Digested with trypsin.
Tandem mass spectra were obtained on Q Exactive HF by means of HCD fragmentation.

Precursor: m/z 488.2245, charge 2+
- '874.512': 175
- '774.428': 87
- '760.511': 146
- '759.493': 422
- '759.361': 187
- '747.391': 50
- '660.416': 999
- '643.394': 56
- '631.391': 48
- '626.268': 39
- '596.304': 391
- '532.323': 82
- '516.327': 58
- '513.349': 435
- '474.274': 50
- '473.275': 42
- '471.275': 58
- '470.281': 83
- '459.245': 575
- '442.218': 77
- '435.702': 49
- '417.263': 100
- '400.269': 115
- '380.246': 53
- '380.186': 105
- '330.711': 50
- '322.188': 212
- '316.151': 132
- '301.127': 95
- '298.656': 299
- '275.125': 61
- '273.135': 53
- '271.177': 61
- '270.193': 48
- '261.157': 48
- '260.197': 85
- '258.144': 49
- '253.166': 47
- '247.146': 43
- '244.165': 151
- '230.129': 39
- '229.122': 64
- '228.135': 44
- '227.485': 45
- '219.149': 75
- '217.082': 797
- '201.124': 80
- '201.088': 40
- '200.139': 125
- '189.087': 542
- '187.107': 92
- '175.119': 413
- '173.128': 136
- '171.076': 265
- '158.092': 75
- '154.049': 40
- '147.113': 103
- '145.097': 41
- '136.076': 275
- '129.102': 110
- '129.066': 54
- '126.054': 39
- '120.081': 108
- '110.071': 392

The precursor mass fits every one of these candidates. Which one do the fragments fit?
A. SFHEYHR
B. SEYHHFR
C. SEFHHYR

B, SEYHHFR. The counts of b and y ions that match are 1 for A, 8 for B and 4 for C.

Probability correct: 98%
Labelled peaks: 217.082 b2, 459.245 y3, 189.087 a2, 175.119 y1, 110.071 Imm-H, 596.304 y4, 298.656 y4^2+, 136.076 Imm-Y, 322.188 y2, 759.361 y5, 120.081 Imm-F, 380.186 y5^2+, 301.127 YH internal, 442.218 y3-NH3, 158.092 y1-NH3, 275.125 HH internal, 273.135 YH-CO internal, 435.702 y6-H2O^2+